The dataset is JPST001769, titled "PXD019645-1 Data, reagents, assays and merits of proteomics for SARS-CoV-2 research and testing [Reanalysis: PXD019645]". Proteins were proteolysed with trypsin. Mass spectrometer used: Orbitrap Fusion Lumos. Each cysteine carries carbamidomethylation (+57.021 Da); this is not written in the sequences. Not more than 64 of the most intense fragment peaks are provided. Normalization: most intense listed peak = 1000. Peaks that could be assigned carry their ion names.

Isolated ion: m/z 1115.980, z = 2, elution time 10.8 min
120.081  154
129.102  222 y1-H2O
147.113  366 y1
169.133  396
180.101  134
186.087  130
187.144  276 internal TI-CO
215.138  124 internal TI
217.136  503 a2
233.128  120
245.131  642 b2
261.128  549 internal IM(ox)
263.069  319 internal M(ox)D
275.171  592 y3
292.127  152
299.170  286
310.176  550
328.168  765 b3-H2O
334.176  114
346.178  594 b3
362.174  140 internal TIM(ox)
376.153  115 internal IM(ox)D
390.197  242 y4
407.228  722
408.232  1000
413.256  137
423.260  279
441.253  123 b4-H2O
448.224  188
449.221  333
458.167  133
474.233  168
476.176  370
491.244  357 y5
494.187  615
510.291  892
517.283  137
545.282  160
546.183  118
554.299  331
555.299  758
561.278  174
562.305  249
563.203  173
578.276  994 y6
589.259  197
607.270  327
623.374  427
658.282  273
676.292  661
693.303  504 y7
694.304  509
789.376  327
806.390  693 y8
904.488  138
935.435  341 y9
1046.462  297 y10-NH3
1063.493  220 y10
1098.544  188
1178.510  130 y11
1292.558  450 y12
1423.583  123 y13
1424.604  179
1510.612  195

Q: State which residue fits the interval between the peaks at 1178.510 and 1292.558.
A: A difference of 114.048 is observed; it matches asparagine (N), residue mass 114.043.

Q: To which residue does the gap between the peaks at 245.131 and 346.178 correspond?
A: For a gap of 101.047, the match is threonine (T), with residue mass 101.048.

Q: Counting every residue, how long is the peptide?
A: 20 residues.

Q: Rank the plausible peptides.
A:
  LMTIM(ox)DSMNDQELDSTDGAK - 95%